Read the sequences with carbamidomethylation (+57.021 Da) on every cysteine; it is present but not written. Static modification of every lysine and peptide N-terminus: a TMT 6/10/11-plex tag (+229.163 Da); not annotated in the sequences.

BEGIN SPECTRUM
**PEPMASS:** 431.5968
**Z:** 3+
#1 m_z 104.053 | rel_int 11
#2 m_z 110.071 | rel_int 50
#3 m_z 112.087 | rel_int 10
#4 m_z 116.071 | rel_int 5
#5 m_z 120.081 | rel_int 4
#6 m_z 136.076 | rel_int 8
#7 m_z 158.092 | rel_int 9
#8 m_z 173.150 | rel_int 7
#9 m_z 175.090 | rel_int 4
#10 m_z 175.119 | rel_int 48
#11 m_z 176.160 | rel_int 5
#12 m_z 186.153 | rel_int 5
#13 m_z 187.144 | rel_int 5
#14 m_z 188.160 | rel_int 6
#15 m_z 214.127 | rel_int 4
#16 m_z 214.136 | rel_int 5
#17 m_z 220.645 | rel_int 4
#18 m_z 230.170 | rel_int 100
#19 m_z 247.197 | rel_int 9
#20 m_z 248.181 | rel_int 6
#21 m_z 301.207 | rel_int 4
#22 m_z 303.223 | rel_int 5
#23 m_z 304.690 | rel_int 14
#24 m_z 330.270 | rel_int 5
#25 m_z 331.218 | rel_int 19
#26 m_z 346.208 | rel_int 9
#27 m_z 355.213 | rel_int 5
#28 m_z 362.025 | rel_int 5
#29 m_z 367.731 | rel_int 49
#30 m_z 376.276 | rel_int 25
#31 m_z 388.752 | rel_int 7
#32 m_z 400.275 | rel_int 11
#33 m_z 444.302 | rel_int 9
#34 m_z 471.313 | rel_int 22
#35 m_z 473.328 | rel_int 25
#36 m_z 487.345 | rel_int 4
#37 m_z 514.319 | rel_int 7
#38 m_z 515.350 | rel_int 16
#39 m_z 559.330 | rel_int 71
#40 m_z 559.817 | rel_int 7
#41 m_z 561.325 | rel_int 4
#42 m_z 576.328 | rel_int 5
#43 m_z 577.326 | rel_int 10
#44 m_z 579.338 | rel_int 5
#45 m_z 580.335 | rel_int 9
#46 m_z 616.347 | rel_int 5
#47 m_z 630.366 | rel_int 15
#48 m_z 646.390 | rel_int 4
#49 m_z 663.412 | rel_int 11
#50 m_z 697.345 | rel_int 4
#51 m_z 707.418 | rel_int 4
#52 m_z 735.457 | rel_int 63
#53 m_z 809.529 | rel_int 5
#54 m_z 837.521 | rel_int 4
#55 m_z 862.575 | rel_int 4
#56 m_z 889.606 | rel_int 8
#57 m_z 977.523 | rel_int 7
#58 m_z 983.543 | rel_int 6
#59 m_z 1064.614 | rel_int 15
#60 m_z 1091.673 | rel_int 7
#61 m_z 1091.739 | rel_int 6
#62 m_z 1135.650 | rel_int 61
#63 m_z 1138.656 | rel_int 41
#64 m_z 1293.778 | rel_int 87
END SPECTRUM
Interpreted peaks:
175.119  y1 +R
663.412  y3 +MK
367.731  y4(2+) +A
331.218  b1 +T
444.302  b2 +I
559.330  b3 +D
630.366  b4 +A
158.092  y1-NH3
515.350  y2-NH3
646.390  y3-NH3
303.223  a1
104.053  immonium M
112.087  immonium R-NH3
230.170  intact tag
Call: TIDAMKR, 0.95
Calculated mass: 1291.7688 Da
Intensity explained: 37%
Backbone bonds with an ion: 5 of 6
Taxon: Homo sapiens
Stretches of unproven order: M5-K6

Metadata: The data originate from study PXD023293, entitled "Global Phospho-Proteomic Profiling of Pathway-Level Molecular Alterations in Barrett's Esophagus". Sample from Homo sapiens. The protease used was trypsin. Instrument | Q Exactive HF-X. Where isotope peaks gave a fragment's charge, it was converted to its singly charged m/z.